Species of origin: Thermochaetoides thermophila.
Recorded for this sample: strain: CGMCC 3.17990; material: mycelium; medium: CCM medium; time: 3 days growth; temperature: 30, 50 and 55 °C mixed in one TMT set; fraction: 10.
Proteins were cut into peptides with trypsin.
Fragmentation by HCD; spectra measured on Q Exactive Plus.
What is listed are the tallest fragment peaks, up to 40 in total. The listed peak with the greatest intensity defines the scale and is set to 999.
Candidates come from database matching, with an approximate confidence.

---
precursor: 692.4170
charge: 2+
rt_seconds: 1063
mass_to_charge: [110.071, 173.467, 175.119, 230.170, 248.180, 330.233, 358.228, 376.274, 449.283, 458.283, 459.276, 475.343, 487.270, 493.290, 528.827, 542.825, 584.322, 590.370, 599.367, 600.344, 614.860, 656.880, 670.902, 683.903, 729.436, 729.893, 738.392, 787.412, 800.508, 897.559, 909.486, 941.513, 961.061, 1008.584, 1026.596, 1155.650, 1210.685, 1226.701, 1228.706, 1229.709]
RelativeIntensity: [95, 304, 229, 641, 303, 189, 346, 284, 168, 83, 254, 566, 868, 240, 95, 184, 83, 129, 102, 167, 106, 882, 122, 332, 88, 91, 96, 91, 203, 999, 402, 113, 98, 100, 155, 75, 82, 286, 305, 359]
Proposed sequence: (+229.16)-QEPPLDVK(+229.16) (prob. 0.99)
Modified residues: a TMT 6/10/11-plex tag on the N-terminus and a TMT 6/10/11-plex tag on K8
Precursor mass error: +1.4 ppm
Protein: Putative VAMP-associated protein (CTHT_0063680, G0SEG6)
Observed mass: 1382.819 Da
Order not shown by the fragments: P4-L5
Peak assignments: [(230.170, "intact tag"), (330.233, "a1"), (358.228, "b1"), (376.274, "y1"), (449.283, "y6²⁺"), (459.276, "a2"), (475.343, "y2"), (487.270, "b2"), (584.322, "b3"), (590.370, "y3"), (683.903, "parent-NH3²⁺"), (800.508, "y5"), (897.559, "y6"), (909.486, "b6"), (1008.584, "y7-H2O"), (1026.596, "y7")]